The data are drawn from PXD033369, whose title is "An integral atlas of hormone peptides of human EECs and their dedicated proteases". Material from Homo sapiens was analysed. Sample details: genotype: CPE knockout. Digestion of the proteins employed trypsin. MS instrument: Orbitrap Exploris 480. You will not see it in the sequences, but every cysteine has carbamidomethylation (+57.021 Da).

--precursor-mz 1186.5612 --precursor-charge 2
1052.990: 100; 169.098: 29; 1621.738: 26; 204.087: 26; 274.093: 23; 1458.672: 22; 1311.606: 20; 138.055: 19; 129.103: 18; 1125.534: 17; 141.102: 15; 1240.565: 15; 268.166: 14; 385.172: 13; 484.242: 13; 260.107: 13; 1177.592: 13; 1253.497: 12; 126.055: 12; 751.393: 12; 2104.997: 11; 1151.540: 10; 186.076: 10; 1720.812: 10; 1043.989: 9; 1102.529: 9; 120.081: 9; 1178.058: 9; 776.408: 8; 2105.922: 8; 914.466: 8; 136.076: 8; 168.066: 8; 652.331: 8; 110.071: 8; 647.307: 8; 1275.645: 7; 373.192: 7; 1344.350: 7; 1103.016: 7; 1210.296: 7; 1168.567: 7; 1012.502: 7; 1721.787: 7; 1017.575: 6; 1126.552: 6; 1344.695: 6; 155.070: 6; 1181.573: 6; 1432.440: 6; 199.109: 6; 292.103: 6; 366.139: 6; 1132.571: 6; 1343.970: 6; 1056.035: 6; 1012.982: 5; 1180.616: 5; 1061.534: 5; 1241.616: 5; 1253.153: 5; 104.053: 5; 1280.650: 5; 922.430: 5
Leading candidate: APVPTGEVYFADSFDRGTLSGW [90%]
Share of listed intensity explained: 56%
Cleavages seen: 10 of 21
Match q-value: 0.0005
Cleavage: one end was not made by the enzyme
What each peak is: {"y19^2": 1052.990, "b2": 169.098, "y14": 1621.738, "y13": 1458.672, "y12": 1311.606, "y10": 1125.534, "a2": 141.102, "y11": 1240.565, "b3": 268.166, "int. PTGE": 385.172, "int. PTGEV": 484.242, "b8": 751.393, "y19": 2104.997, "y15": 1720.812, "y19-18^2": 1043.989, "y20^2": 1102.529, "immonium F": 120.081, "prec-17^2": 1178.058, "y7": 776.408, "b9": 914.466, "immonium Y": 136.076, "b7": 652.331, "y12-18^2": 647.307, "b19^2": 1012.502, "int. PT": 199.109, "b11": 1132.571, "b10": 1061.534}